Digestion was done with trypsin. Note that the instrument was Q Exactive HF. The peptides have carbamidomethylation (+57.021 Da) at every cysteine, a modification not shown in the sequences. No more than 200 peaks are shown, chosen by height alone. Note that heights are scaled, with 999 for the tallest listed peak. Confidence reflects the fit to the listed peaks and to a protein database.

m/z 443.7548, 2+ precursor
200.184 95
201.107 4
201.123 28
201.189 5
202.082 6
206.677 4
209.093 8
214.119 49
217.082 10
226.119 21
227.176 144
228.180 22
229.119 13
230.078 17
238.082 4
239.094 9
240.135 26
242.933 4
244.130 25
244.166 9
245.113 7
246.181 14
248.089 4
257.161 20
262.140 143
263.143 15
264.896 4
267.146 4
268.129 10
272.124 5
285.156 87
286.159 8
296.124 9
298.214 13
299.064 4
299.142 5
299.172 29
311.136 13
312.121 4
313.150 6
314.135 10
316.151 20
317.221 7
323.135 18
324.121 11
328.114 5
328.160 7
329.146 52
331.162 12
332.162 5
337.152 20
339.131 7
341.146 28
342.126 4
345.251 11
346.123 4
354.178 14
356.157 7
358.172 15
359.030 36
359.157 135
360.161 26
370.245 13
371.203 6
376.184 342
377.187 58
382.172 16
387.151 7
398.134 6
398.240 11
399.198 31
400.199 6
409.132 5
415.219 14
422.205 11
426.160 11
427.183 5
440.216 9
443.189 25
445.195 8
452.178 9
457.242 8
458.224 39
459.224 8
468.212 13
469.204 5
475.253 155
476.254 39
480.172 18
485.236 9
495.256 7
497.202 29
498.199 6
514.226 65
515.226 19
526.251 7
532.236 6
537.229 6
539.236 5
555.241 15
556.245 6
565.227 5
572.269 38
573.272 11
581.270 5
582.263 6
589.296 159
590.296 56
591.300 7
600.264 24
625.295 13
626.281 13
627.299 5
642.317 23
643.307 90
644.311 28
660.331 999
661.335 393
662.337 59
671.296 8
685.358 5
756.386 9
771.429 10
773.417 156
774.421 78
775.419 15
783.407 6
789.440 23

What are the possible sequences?
LIANVNDK
ID confidence: high, 99%

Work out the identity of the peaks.
262.140 y2, 376.184 y3, 475.253 y4, 589.296 y5, 660.331 y6, 773.417 y7, 227.176 b2, 298.214 b3, 244.130 y2-H2O, 245.113 y2-NH3, 358.172 y3-H2O, 359.157 y3-NH3, 457.242 y4-H2O, 458.224 y4-NH3, 572.269 y5-NH3, 642.317 y6-H2O, 643.307 y6-NH3, 756.386 y7-NH3, 202.082 internal ND-CO, 214.119 internal NV, 230.078 internal ND, 285.156 internal ANV, 299.172 internal IAN, 328.160 internal NVN, 329.146 internal VND, 398.240 internal IANV, 399.198 internal ANVN, 443.189 internal NVND, 228.180 b2 iso1, 263.143 y2 iso1, 286.159 internal ANV iso1, 360.161 y3-NH3 iso1, 377.187 y3 iso1, 400.199 internal ANVN iso1, 459.224 y4-NH3 iso1, 476.254 y4 iso1, 573.272 y5-NH3 iso1, 590.296 y5 iso1, 591.300 y5 iso2, 644.311 y6-NH3 iso1, 661.335 y6 iso1, 662.337 y6 iso2, 774.421 y7 iso1, 775.419 y7 iso2

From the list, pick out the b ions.
b2 and b3.

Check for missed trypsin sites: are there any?
Zero missed sites.

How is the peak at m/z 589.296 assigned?
The identity of the m/z 589.296 peak is y5: the last 5 residues (NVNDK), charge 1+.